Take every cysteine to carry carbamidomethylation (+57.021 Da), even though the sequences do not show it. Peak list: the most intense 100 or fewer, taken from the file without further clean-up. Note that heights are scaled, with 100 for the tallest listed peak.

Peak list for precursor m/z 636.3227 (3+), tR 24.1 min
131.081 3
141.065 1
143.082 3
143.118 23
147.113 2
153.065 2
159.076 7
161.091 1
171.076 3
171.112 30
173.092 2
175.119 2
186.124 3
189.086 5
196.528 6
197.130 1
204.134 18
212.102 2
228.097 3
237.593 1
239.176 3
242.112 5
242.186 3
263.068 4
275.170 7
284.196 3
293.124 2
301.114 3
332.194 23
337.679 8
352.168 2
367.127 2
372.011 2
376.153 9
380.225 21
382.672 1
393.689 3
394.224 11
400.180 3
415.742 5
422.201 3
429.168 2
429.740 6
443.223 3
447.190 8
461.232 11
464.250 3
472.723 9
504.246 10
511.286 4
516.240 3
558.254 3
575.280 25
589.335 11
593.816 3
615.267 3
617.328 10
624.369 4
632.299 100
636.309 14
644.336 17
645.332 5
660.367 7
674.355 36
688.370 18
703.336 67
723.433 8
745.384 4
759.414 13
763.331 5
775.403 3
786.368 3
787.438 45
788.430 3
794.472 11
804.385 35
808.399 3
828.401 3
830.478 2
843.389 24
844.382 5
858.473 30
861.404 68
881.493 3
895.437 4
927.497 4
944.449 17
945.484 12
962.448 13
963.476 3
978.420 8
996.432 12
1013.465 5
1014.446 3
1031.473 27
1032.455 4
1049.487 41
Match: VALKDM[Oxidation]LASTGTAGNEGAGK
Confidence: 99%
Elemental formula: C78H135N23O30S
Calculated monoisotopic mass: 1905.9466 Da
Error: -0.2 ppm
Explained intensity: 77%
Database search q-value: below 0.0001
From protein: Uncharacterized protein (SMACR_06294, A0A8S9A3K9)
Position in protein: 128-147
Neutral mass: 1905.946 Da
What each peak is: y(7) (632.299) | y(10) (861.404) | y(8) (703.336) | b(7) (787.438) | y(12) (1049.487) | b(6) (674.355) | y(9) (804.385) | b(8) (858.473) | b(2) (171.112) | y(12)-18 (1031.473) | y(6) (575.280) | y(10)-18 (843.389) | y(4) (332.194) | a(2) (143.118) | y(2) (204.134) | y(11)-18 (944.449) | y(11) (962.448) | b(7)^2+ (394.224) | y(5) (461.232) | b(8)-64 (794.472) | int LKDM[Oxidation] (504.246) | int DM[Oxidation]L (376.153) | y(11)-18^2+ (472.723) | int DM[Oxidation]LA (447.190) | b(6)^2+ (337.679) | y(3) (275.170) | int AS (159.076) | b(8)^2+ (429.740) | y(10)-17 (844.382) | int ST (189.086) | y(19)-18^2+ (895.437) | y(12)-17 (1032.455) | b(9)-18 (927.497) | int DM[Oxidation] (263.068) | b(3) (284.196) | y(7)-17 (615.267) | y(2)-18 (186.124) | y(10)-18^2+ (422.201) | int LK (242.186) | int ST-18 (171.076) | y(12)-18^2+ (516.240) | y(6)-17 (558.254) | y(5)-18 (443.223) | y(9)-18^2+ (393.689) | b(9)-18^2+ (464.250) | b(12)-18^2+ (593.816) | y(9)-18 (786.368) | int AS-28 (131.081) | int GNE (301.114) | a(8) (830.478) | y(1) (147.113) | int TA (173.092) | y(8)^2+ (352.168) | int ST-28 (161.091) | int AS-18 (141.065)

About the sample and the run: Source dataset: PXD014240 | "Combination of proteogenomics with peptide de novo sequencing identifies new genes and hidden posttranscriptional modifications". The material is from Sordaria macrospora. Sample details: strain: R19027 (wild type); genotype: wild type; genome: PRJNA391581; material: mycelium; time: 7 days; medium: BMM liquid medium; method: trypsin digestion, pH 8. The proteins underwent trypsin digestion.